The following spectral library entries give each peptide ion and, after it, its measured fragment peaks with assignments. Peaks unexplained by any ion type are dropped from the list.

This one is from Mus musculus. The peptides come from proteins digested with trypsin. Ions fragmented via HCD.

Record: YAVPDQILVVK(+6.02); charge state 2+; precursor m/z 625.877
101.07 / 6 (imm Q), 135.12 / 6 (y1-H2O), 136.08 / 71 (imm Y), 136.11 / 6 (y1-NH3), 153.13 / 29 (y1), 207.11 / 79 (a2), 235.11 / 100 (b2), 341.15 / 39 (internal PDQ)
351.27 / 5 (y3), 454.23 / 25 (internal PDQI), 459.29 / 21 (y8²⁺), 464.35 / 7 (y4), 567.31 / 22 (internal PDQIL), 666.38 / 20 (internal PDQILV), 705.50 / 7 (y6), 820.52 / 7 (y7)
917.58 / 35 (y8)
Estimated probability: 0.99

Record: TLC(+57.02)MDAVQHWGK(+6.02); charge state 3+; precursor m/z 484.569
101.07 / 16 (imm Q), 104.05 / 6 (imm M), 110.07 / 11 (imm H), 133.04 / 23 (imm C(cam)), 135.12 / 10 (y1-H2O), 136.11 / 5 (y1-NH3), 153.13 / 8 (y1), 159.09 / 10 (imm W)
187.07 / 3 (internal DA), 187.14 / 100 (a2), 210.15 / 9 (y2), 215.14 / 9 (b2), 264.08 / 12 (internal C(+57.02)M-CO), 266.13 / 3 (internal QH), 274.12 / 3 (internal LC(+57.02)), 286.14 / 2 (internal DAV)
292.08 / 5 (internal C(+57.02)M), 296.15 / 4 (internal HW-CO), 318.11 / 3 (internal MDA), 324.15 / 9 (internal HW), 365.19 / 3 (internal VQH), 396.23 / 15 (y3), 407.11 / 12 (internal C(+57.02)MD), 436.23 / 2 (internal AVQH)
452.21 / 2 (internal QHW), 478.14 / 5 (internal C(+57.02)MDA), 515.28 / 2 (y4-H2O), 533.30 / 10 (y4), 644.33 / 8 (y5-NH3), 661.35 / 5 (y5), 760.43 / 5 (y6), 831.46 / 5 (y7)
946.49 / 10 (y8), 1077.52 / 2 (y9)
Estimated probability: 0.99